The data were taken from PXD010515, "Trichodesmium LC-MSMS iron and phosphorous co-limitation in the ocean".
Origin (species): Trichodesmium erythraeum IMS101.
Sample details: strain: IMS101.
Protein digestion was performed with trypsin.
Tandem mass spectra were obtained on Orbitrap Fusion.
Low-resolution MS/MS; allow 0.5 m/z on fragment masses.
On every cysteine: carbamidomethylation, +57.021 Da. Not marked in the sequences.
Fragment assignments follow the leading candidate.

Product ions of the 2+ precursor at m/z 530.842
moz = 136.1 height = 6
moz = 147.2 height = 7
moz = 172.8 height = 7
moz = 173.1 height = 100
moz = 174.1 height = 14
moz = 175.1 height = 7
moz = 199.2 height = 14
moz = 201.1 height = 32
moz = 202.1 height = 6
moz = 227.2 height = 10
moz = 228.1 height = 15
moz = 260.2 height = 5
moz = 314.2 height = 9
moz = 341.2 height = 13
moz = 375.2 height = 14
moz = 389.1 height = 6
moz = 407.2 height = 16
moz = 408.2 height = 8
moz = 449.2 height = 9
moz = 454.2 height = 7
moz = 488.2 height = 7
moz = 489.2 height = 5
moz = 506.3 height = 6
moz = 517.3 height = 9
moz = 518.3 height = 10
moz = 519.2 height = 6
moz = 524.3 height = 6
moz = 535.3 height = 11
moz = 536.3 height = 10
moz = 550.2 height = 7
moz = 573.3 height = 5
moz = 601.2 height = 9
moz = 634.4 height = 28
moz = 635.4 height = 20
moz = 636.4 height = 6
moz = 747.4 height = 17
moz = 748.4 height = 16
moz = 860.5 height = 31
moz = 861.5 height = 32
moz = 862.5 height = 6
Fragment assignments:
147.2 y1 +K
260.2 y2 +L
407.2 y3 +F
535.3 y4 +Q
634.4 y5 +V
747.4 y6 +I
860.5 y7 +L
201.1 b2 +TV
314.2 b3 +L
389.1 y3-H2O
517.3 y4-H2O
518.3 y4-NH3
173.1 a2
Peptide matches:
1. TVLIVQFLK, firm
Mods: none; Formula: C52H89N11O12; Theoretical neutral mass: 1059.6692 Da; Protein: Cob(I)yrinic acid a,c-diamide adenosyltransferase (Tery_2088, Q113J6); Taxon: Trichodesmium erythraeum; Neutral mass: 1059.669 Da